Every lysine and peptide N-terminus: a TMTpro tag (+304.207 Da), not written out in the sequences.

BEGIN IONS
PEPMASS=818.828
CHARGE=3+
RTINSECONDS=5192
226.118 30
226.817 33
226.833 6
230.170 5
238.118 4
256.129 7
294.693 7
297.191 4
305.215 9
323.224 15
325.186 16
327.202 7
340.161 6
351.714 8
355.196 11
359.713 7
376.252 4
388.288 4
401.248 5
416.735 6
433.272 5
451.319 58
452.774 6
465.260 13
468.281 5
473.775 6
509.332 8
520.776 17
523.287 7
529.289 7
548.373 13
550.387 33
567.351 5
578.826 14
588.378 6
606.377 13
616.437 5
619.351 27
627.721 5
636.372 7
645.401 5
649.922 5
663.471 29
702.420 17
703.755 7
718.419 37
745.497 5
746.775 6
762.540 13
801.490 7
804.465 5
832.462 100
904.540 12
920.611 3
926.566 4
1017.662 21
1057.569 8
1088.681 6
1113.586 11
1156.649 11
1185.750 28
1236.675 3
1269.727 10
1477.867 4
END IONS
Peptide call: AGWVNPQVLPAPSAVLVK (firm)
Elemental formula: C103[13C]14H190N24[15N]4O28
Calculated mass: 2453.4655 Da
Bond coverage: 14 of 17
From protein: ABC transporter, permease component (ssuC, Q6MJM4)
Protein positions: 32-49
Residues the ladder does not order: P6-Q7, P10-A11, S13-A14
Peak identities:
| m/z | ion |
|---|---|
| 451.319 | y1 |
| 550.387 | y2 |
| 663.471 | y3 |
| 762.540 | y4 |
| 920.611 | y6 |
| 1017.662 | y7 |
| 509.332 | y7++ |
| 1185.750 | y9 |
| 649.922 | y10++ |
| 376.252 | b1 |
| 433.272 | b2 |
| 619.351 | b3 |
| 718.419 | b4 |
| 832.462 | b5 |
| 1057.569 | b7 |
| 1156.649 | b8 |
| 1269.727 | b9 |
| 804.465 | a5 |
| 226.118 | internal PQ |
| 238.118 | internal APS-H2O |
| 256.129 | internal APS |
| 325.186 | internal PQV |
| 340.161 | internal NPQ |
| 355.196 | internal PSAV |
| 468.281 | internal PSAVL |
| 523.287 | internal PAPSAV |
| 567.351 | internal PSAVLV |
| 305.215 | cleaved tag |

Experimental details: This one is from Bdellovibrio bacteriovorus HD100. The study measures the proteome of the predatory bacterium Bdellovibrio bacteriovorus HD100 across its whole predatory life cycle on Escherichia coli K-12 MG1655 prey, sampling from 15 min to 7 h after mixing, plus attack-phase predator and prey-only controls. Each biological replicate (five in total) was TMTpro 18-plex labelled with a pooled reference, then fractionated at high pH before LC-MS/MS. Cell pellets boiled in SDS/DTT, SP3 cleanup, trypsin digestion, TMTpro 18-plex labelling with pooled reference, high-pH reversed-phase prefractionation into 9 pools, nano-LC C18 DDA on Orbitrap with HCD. Sample details: strain: HD100 and K-12 MG1655; material: cell pellet; genotype: wild type; medium: Ca/HEPES buffer. The proteins had been digested by trypsin. Acquisition was done on Orbitrap Fusion Lumos.